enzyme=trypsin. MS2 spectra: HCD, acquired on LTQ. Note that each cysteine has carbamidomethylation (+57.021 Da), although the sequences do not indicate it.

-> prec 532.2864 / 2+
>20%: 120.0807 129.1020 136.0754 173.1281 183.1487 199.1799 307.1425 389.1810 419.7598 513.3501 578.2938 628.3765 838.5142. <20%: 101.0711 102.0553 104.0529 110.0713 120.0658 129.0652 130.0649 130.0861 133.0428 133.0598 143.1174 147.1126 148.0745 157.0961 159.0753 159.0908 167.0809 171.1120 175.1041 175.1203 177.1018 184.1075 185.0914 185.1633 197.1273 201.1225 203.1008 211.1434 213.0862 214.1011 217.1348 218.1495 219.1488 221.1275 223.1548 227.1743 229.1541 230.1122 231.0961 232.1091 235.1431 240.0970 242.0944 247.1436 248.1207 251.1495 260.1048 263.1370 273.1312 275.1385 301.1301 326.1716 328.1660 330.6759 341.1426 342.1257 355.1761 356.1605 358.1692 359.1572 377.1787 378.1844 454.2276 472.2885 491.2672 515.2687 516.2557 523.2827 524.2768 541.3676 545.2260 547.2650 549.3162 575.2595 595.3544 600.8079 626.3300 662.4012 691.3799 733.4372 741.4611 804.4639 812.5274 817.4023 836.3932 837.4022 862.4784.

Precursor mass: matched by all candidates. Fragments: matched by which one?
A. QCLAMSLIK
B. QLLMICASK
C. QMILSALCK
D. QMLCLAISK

C = QMILSALCK.

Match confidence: almost certain
Explained peaks:
147.1126 → y1
307.1425 → y2
491.2672 → y4
578.2938 → y5
691.3799 → y6
804.4639 → y7
260.1048 → b2
129.1020 → y1-H2O
130.0861 → y1-NH3
242.0944 → b2-H2O
355.1761 → b3-H2O
356.1605 → b3-NH3
626.3300 → b6-H2O
101.0711 → a1
232.1091 → a2
523.2827 → precursor-H2O 2+
104.0529 → immonium M
133.0428 → immonium C(cam)